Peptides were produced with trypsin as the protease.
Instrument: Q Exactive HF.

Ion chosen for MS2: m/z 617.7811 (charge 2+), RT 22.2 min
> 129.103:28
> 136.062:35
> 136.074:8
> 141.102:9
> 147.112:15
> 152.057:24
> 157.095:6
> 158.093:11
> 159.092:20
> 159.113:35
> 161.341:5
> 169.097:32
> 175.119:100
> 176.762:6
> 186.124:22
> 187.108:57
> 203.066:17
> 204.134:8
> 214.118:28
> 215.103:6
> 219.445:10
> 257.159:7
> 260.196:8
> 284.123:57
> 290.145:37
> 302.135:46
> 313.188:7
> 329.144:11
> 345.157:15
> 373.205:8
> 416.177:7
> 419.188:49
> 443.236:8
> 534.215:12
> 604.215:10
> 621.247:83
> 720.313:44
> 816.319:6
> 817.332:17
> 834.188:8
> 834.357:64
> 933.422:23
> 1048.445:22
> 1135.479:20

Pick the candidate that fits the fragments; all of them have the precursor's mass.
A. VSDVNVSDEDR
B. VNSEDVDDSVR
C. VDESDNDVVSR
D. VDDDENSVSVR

A

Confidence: 99%
Peak labels: 158.093 -> y1-NH3+ | 159.113 -> a2+ | 169.097 -> b2-H2O+ | 175.119 -> y1+ | 186.124 -> internal VN-CO | 187.108 -> b2+ | 203.066 -> internal SD | 214.118 -> internal VN | 215.103 -> internal DV | 284.123 -> b3-H2O+ | 290.145 -> y2+ | 302.135 -> b3+ | 313.188 -> internal VNV | 329.144 -> internal DVN | 416.177 -> internal SDVN | 419.188 -> y3+ | 534.215 -> y4+ | 604.215 -> y5-NH3+ | 621.247 -> y5+ | 720.313 -> y6+ | 817.332 -> y7-NH3+ | 834.357 -> y7+ | 933.422 -> y8+ | 1048.445 -> y9+ | 1135.479 -> y10+